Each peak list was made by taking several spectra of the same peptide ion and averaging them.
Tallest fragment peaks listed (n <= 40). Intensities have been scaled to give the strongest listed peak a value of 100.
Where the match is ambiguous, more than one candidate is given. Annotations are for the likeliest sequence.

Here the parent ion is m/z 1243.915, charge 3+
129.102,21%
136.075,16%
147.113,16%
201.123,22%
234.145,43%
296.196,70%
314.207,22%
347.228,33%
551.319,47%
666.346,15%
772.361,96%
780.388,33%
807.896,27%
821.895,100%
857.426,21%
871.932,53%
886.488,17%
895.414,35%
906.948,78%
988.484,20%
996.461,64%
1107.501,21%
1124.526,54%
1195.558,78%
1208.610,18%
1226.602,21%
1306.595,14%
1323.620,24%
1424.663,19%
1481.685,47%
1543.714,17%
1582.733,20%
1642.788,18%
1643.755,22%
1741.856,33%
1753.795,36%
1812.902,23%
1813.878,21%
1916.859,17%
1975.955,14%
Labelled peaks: {"b15^2+": 821.895, "b14^2+": 772.361, "b17^2+": 906.948, "y11": 1195.558, "b3-18": 296.196, "y9": 996.461, "y10": 1124.526, "y5": 551.319, "y14": 1481.685, "y2": 234.145, "y8": 895.414, "b16": 1741.856, "y7": 780.388, "y3": 347.228, "y12": 1323.620, "b17": 1812.902, "b3": 314.207, "b2": 201.123, "y1-18": 129.102, "y10-17": 1107.501, "b17 isotope": 1813.878, "y15": 1582.733, "b18^2+": 988.484, "y13": 1424.663, "b15": 1642.788, "b11": 1208.610, "b14": 1543.714, "y1": 147.113, "imm(Y)": 136.075, "y6": 666.346, "y12-17": 1306.595, "b18": 1975.955}
Ranked matches:
  VTLLGDYAHTHGYDVVAYGN[+0.9840]TGTQAQTDNDGFLSK (near certain, 99%)
Modified residues: deamidation on N20
Cleavages seen: 22 of 34
From protein: Vitamin B12 transporter BtuB (btuB, P06129)
Position in protein: 186-220
Order taken from the database: V1-T2, L4-H11, G12-D14, G19-N20, G31-F32

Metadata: Sample source (organism): Escherichia coli. The experiment used HCD for fragmentation.